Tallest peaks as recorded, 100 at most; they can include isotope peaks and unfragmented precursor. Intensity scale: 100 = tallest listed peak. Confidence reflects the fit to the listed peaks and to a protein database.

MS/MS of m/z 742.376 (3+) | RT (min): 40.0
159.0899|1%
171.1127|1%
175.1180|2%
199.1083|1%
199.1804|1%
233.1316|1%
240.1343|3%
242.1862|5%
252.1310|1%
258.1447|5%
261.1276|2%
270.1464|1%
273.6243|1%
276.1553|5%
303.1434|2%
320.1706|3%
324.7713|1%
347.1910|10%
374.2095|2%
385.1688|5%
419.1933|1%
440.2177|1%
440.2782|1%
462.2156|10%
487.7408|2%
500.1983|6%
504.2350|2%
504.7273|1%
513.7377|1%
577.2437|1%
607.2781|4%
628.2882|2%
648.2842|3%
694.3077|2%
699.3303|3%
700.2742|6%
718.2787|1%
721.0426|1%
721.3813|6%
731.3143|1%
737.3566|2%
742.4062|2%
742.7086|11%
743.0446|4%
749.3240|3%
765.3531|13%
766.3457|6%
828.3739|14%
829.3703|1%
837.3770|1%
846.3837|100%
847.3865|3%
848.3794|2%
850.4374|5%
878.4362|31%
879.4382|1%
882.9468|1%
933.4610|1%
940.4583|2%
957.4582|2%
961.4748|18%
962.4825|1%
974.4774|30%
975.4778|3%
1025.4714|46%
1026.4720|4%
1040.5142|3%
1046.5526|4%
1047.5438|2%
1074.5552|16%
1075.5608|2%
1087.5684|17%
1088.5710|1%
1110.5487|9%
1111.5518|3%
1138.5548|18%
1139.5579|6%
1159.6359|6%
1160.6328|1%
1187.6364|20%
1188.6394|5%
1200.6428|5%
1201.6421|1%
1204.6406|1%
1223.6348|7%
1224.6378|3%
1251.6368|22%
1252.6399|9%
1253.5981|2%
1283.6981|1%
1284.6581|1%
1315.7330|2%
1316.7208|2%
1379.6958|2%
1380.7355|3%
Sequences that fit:
1. YRGTESALM[Oxidation]IIKPTADDAEK (0.99)
Modified residues: oxidation on M9
Formula: C95H157N25O34S
Calculated mass: 2224.1045 Da
Explained intensity: 83%
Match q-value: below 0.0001
Species: Sordaria macrospora
Residues the ladder does not order: Y1-R2, G3-E5, E19-K20
Interpreted peaks: y2+ at 276.1553, y3+ at 347.1910, y4+ at 462.2156, y5+ at 577.2437, y6+ at 648.2842, y7+ at 749.3240, y8+ at 846.3837, y9+ at 974.4774, y9++ at 487.7408, y10+ at 1087.5684, y11+ at 1200.6428, b2+ at 320.1706, b5+ at 607.2781, b6+ at 694.3077, b7+ at 765.3531, b8+ at 878.4362, b9+ at 1025.4714, b10+ at 1138.5548, b11+ at 1251.6368, y2-H2O+ at 258.1447, y7-H2O+ at 731.3143, y8-H2O+ at 828.3739, y9-NH3+ at 957.4582, b2-NH3+ at 303.1434, b9-CH4SO+ at 961.4748, b9-H2O++ at 504.2350, b9-NH3++ at 504.7273, b10-CH4SO+ at 1074.5552, b11-CH4SO+ at 1187.6364, b12-CH4SO+ at 1315.7330, a7+ at 737.3566, a8+ at 850.4374, a11+ at 1223.6348, precursor-CH4SO+++ at 721.0426, int. PT-CO at 171.1127, int. PT at 199.1083, int. LM[Oxidation]-CO at 233.1316, int. IK at 242.1862, int. LM[Oxidation] at 261.1276, int. PTA at 270.1464, int. LM[Oxidation]I at 374.2095, int. PTAD at 385.1688, int. SALM[Oxidation] at 419.1933, int. PTADD at 500.1983, y8-H2O+ M+1 at 829.3703, y8+ M+1 at 847.3865, b8+ M+1 at 879.4382, b9-CH4SO+ M+1 at 962.4825, y9+ M+1 at 975.4778, b9+ M+1 at 1026.4720, b10-CH4SO+ M+1 at 1075.5608, y10+ M+1 at 1088.5710, b10+ M+1 at 1139.5579, b11-CH4SO+ M+1 at 1188.6394, y11+ M+1 at 1201.6421, a11+ M+1 at 1224.6378, b11+ M+1 at 1252.6399

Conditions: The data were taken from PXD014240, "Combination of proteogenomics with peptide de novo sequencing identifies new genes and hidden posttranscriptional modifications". Taxon: Sordaria macrospora. Protein cleavage by trypsin.